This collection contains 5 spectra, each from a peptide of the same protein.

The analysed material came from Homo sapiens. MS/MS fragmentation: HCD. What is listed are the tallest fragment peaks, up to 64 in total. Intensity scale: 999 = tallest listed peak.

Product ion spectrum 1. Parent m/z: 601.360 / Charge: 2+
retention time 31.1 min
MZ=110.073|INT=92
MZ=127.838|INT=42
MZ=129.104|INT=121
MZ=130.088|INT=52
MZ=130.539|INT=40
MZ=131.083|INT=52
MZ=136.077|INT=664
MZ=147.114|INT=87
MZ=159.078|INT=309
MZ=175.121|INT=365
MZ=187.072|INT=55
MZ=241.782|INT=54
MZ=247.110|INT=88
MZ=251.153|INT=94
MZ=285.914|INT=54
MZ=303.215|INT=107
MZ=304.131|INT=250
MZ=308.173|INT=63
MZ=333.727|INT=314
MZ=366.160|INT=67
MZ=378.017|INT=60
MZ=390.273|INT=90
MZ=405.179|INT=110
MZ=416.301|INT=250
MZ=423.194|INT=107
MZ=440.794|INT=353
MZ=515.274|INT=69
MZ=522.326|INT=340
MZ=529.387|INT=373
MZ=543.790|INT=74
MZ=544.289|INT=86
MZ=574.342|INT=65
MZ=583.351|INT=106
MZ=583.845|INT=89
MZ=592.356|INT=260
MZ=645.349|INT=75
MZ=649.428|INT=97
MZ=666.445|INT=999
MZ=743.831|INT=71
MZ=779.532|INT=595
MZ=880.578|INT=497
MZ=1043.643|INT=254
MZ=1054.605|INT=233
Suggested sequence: GTYTLHIIKR
Estimated probability: 99%
Peak identities:
y1 175.121
y2 303.215
y3 416.301
y4 529.387
y5 666.445
y5²⁺ 333.727
y6 779.532
y6²⁺ 390.273
y7 880.578
y7²⁺ 440.794
y8 1043.643
y8²⁺ 522.326
b2 159.078
b4 423.194
b3-H2O 304.131
b4-H2O 405.179
a2 131.083
p-H2O²⁺ 592.356
int. LH 251.153
imm(H) 110.073
imm(Y) 136.077

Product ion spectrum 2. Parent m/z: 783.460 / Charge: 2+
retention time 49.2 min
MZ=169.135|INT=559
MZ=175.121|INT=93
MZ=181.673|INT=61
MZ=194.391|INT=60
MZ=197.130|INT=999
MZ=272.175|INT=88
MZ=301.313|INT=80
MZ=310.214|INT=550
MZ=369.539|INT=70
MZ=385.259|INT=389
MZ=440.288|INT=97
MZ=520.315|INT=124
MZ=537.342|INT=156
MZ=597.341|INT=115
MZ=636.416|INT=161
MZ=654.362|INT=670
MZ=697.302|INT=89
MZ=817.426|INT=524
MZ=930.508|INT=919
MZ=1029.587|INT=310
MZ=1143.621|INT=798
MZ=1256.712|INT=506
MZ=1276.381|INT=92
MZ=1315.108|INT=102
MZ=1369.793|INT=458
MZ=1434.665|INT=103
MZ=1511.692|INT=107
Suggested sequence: PVILNVLYGPDLPR
Estimated probability: 99%
Peak identities:
y1 175.121
y2 272.175
y3 385.259
y5 597.341
y6 654.362
y7 817.426
y8 930.508
y9 1029.587
y10 1143.621
y11 1256.712
y12 1369.793
b2 197.130
b3 310.214
b5 537.342
b6 636.416
b5-NH3 520.315
a2 169.135
int. VILN 440.288

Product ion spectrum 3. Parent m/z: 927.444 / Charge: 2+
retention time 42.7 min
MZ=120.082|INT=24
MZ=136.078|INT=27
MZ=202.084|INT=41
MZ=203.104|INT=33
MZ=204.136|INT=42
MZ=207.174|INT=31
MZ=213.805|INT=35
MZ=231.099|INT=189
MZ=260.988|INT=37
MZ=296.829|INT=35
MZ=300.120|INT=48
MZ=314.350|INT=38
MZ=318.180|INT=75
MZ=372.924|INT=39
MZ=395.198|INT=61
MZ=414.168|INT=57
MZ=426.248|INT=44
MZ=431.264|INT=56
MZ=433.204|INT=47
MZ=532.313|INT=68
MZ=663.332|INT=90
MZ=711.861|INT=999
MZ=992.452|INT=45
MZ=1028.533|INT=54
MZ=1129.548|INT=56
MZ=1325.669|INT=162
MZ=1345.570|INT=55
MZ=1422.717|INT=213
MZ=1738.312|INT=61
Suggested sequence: TESNPPAEYFWTINGK
Estimated probability: 99%
Peak identities:
y2 204.136
y3 318.180
y4 431.264
y5 532.313
y8 1028.533
y11 1325.669
y11²⁺ 663.332
y12 1422.717
y12²⁺ 711.861
b2 231.099
b3-H2O 300.120
b4-H2O 414.168
a2 203.104
int. SN 202.084
int. PPAE 395.198
imm(F) 120.082
imm(Y) 136.078

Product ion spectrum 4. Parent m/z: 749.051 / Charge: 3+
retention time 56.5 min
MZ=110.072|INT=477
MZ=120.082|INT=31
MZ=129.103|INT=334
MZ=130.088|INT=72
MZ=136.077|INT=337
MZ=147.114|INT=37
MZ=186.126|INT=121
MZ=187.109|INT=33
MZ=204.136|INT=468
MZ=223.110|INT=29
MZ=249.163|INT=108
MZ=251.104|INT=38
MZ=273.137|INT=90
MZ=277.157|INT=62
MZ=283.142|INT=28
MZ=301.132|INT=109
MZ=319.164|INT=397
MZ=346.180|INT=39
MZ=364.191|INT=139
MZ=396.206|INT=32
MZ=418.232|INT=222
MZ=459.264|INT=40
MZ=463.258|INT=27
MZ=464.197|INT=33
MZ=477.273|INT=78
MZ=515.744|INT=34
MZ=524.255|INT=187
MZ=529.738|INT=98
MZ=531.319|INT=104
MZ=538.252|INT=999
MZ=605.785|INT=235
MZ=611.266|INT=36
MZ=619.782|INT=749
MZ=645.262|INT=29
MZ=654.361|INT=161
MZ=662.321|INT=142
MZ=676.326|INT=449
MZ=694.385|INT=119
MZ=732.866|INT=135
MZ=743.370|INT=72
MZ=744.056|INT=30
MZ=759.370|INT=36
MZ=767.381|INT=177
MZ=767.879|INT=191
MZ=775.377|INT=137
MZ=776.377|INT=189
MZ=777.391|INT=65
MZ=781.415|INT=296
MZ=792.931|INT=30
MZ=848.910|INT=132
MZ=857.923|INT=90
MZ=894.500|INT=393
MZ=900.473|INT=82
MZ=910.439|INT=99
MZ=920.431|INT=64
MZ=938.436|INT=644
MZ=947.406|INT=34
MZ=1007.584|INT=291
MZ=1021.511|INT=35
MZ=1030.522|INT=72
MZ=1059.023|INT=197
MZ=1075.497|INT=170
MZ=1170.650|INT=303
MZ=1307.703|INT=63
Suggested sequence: KGEMTDLYHYIISYIVDGK
Estimated probability: 99%
Peak identities:
y1 147.114
y2 204.136
y3 319.164
y4 418.232
y5 531.319
y6 694.385
y7 781.415
y8 894.500
y9 1007.584
y10 1170.650
y11 1307.703
y11²⁺ 654.361
y15²⁺ 900.473
y17²⁺ 1030.522
y18²⁺ 1059.023
b2 186.126
b7 775.377
b8 938.436
b9 1075.497
b9²⁺ 538.252
b10²⁺ 619.782
b11²⁺ 676.326
b12²⁺ 732.866
b13²⁺ 776.377
b14²⁺ 857.923
b17²⁺ 1021.511
y1-H2O 129.103
y1-NH3 130.088
y2-NH3 187.109
b6-NH3 645.262
b8-H2O 920.431
b9-NH3²⁺ 529.738
b10-NH3²⁺ 611.266
b13-H2O²⁺ 767.381
b13-NH3²⁺ 767.879
b14-H2O²⁺ 848.910
a8 910.439
p-NH3³⁺ 743.370
int. SY-CO 223.110
int. LY-CO 249.163
int. SY 251.104
int. YH-CO 273.137
int. LY 277.157
int. YH 301.132
int. ISY-H2O 346.180
int. ISY 364.191
int. SYIV 463.258
int. YHY 464.197
int. YIIS 477.273
imm(H) 110.072
imm(Y) 136.077

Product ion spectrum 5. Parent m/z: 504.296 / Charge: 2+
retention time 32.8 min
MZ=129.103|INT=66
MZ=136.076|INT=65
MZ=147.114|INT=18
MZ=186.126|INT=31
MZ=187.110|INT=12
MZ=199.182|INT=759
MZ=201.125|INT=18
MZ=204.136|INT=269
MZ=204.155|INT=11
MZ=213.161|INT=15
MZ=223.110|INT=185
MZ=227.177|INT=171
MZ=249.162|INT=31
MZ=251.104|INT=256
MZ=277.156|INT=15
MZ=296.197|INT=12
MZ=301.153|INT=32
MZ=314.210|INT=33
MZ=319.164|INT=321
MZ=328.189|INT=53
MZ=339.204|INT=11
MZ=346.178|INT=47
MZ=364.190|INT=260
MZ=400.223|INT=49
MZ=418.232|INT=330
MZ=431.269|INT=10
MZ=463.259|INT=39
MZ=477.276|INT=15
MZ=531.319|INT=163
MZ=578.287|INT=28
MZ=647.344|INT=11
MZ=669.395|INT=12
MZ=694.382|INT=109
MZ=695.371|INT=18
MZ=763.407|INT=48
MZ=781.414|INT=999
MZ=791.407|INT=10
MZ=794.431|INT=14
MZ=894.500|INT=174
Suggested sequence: IISYIVDGK
Estimated probability: 99%
Peak identities:
y1 147.114
y2 204.136
y3 319.164
y4 418.232
y5 531.319
y6 694.382
y7 781.414
y8 894.500
b2 227.177
b3 314.210
b4 477.276
y1-H2O 129.103
y2-H2O 186.126
y2-NH3 187.110
y3-H2O 301.153
y4-H2O 400.223
y7-H2O 763.407
b3-H2O 296.197
a2 199.182
int. IS 201.125
int. IV 213.161
int. SY-CO 223.110
int. YI-CO 249.162
int. SY 251.104
int. YI 277.156
int. IVD 328.189
int. ISY-H2O 346.178
int. ISY 364.190
int. SYIV 463.259
imm(Y) 136.076

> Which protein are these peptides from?
Pregnancy-specific beta-1-glycoprotein 9 (PSG9, Q00887).

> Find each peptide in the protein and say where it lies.
KGEMTDLYHYIISYIVDGK (69-87), IISYIVDGK (79-87), GTYTLHIIKR (118-127), PVILNVLYGPDLPR (323-336), TESNPPAEYFWTINGK (356-371).

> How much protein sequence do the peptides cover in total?
14% coverage, from 59 of 426 residues.